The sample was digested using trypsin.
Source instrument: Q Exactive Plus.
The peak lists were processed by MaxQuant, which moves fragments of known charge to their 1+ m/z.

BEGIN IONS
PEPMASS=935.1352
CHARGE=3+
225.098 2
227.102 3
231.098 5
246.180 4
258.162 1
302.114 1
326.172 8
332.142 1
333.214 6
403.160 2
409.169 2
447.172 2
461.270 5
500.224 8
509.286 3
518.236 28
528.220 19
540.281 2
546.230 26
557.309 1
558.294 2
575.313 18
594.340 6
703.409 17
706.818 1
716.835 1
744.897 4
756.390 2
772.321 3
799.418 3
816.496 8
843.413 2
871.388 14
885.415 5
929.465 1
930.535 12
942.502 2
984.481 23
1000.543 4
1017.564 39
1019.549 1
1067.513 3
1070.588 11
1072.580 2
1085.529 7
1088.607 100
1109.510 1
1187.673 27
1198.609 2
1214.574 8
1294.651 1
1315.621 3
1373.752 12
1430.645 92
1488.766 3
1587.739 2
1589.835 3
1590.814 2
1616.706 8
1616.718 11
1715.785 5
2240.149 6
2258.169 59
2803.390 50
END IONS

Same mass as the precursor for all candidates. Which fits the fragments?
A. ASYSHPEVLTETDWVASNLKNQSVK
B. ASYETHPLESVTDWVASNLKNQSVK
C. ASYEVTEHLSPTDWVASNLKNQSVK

Final answer: A, ASYSHPEVLTETDWVASNLKNQSVK. Matching the b and y ions to the spectrum gives 28 for A, 21 for B and 21 for C.

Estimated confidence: very high
Fragment matches: {"225.098": "internal SH", "227.102": "internal PE", "231.098": "internal TE", "246.180": "y_2", "302.114": "internal DW", "326.172": "internal PEV", "332.142": "internal TET", "333.214": "y_3", "403.160": "internal TDW", "409.169": "b_4", "447.172": "internal TETD", "461.270": "y_4", "509.286": "y_9^2+", "518.236": "a_5", "528.220": "b_5-H2O", "546.230": "b_5", "557.309": "y_5-H2O", "558.294": "y_5-NH3", "575.313": "y_5", "594.340": "y_11^2+", "703.409": "y_6", "706.818": "b_13-H2O^2+", "744.897": "y_13^2+", "772.321": "b_7", "816.496": "y_7", "871.388": "b_8", "929.465": "parent-NH3^3+", "930.535": "y_8", "984.481": "b_9", "1000.543": "y_9-NH3", "1017.564": "y_9", "1067.513": "b_10-H2O", "1070.588": "y_10-H2O", "1085.529": "b_10", "1088.607": "y_10", "1187.673": "y_11", "1214.574": "b_11", "1315.621": "b_12", "1373.752": "y_12", "1430.645": "b_13", "1488.766": "y_13", "1589.835": "y_14", "1616.718": "b_14", "1715.785": "b_15", "2240.149": "y_20-H2O", "2258.169": "y_20", "2803.390": "parent"}